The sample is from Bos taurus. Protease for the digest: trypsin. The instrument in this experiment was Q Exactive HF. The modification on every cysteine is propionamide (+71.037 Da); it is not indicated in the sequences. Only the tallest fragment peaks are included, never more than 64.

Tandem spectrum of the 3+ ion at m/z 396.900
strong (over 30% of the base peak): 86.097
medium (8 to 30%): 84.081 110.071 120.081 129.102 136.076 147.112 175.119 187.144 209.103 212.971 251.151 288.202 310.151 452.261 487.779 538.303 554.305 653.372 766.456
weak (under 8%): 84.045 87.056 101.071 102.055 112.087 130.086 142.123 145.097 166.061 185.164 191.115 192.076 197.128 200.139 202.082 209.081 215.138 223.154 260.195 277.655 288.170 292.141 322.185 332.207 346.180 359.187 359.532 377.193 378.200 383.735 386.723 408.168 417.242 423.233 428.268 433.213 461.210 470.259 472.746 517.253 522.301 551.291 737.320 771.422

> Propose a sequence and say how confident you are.
ITAHLVHELR
Match confidence: firm

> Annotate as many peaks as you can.
175.119 -> y1; 288.202 -> y2; 417.242 -> y3; 554.305 -> y4; 277.655 -> y4++; 653.372 -> y5; 766.456 -> y6; 383.735 -> y6++; 452.261 -> y7++; 487.779 -> y8++; 538.303 -> y9++; 215.138 -> b2; 423.233 -> b4; 386.723 -> b7++; 197.128 -> b2-H2O; 187.144 -> a2; 209.103 -> int(AH); 223.154 -> int(HL-CO); 251.151 -> int(HL); 292.141 -> int(TAH-H2O); 310.151 -> int(TAH); 322.185 -> int(AHL); 84.045 -> immonium E-H2O; 86.097 -> immonium L/I; 102.055 -> immonium E; 110.071 -> immonium H; 112.087 -> immonium R-NH3

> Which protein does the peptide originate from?
3-ketoacyl-CoA thiolase, mitochondrial (ACAA2, Q3T0R7), residues 361 to 370.

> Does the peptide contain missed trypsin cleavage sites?
The peptide contains none.

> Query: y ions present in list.
y1, y2, y3, y4, y5, y6, y7, y8 and y9.

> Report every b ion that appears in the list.
b2, b4 and b7.